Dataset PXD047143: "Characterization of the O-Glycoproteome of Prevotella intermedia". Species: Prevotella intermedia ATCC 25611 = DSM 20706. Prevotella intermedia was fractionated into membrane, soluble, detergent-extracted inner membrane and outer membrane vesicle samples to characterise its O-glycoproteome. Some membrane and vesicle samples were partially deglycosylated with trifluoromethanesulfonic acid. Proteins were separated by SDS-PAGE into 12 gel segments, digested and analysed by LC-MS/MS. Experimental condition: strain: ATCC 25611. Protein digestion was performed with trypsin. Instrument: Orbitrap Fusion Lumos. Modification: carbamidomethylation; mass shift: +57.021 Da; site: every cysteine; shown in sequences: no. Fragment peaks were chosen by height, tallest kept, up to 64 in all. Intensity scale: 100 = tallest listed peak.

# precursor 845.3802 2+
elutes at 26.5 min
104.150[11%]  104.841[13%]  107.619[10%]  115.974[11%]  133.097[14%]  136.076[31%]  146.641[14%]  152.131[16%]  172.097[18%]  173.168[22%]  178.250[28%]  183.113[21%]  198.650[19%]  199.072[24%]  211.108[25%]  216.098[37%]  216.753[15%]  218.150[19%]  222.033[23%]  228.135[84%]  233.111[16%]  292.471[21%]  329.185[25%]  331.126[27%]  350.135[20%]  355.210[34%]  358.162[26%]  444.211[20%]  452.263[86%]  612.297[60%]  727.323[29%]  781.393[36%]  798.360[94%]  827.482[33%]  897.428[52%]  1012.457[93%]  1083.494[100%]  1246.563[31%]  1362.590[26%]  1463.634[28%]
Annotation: 136.08 = Imm-Y, 211.11 = b2-NH3, 216.10 = internal NT, 218.15 = y2, 228.14 = b2, 329.19 = b3, 331.13 = internal NTD, 350.14 = internal DYA, 355.21 = y3, 444.21 = b4, 452.26 = y4, 612.30 = y5, 727.32 = y6, 798.36 = y7, 897.43 = y8, 1012.46 = y9, 1083.49 = y10, 1246.56 = y11
Possible sequences:
- LNTDYADVADCPHAK (0.99)
Modified residues: only the fixed ones
Elemental formula: C71H108N20O26S
Calculated mass: 1688.7464 Da
Error: -0.3 ppm
Backbone bonds with an ion: 12 of 14
Observed mass: 1688.746 Da
Stretches of unproven order: L1-N2, A14-K15